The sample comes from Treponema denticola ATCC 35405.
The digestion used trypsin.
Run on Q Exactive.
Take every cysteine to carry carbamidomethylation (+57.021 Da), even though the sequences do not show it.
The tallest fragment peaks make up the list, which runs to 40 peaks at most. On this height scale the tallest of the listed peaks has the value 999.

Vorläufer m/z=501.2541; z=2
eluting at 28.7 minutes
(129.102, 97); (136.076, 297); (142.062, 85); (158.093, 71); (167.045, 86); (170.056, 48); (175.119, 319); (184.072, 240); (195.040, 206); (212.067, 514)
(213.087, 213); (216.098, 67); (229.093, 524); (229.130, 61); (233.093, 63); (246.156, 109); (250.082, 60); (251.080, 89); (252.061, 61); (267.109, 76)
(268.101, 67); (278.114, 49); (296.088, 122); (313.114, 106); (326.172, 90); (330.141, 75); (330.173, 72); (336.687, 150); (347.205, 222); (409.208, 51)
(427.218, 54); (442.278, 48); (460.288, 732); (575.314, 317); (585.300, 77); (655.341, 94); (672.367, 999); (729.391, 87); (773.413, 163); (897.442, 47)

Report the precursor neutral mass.
1000.494 Da; that is (m/z − 1.00728) times 2.

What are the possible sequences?
NNTPDLTAR
ID confidence: almost certain, 99%

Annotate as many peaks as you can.
158.09 y(1)-NH3 | 175.12 y(1) | 212.07 b(2)-NH3 | 213.09 PD internal | 216.10 NT internal | 229.09 b(2) | 229.13 y(2)-NH3 | 246.16 y(2) | 313.11 b(3)-NH3 | 326.17 PDL internal | 330.14 b(3) | 330.17 y(3)-NH3 | 336.69 y(6)++ | 347.21 y(3) | 427.22 TPDL internal | 442.28 y(4)-H2O | 460.29 y(4) | 575.31 y(5) | 655.34 y(6)-NH3 | 672.37 y(6) | 773.41 y(7)

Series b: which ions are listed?
b2 and b3.

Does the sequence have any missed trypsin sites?
None were missed.

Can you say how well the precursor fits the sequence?
The calculated m/z comes out at 501.2542, for an error of -0.1 ppm.

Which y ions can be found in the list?
y1, y2, y3, y4, y5, y6 and y7.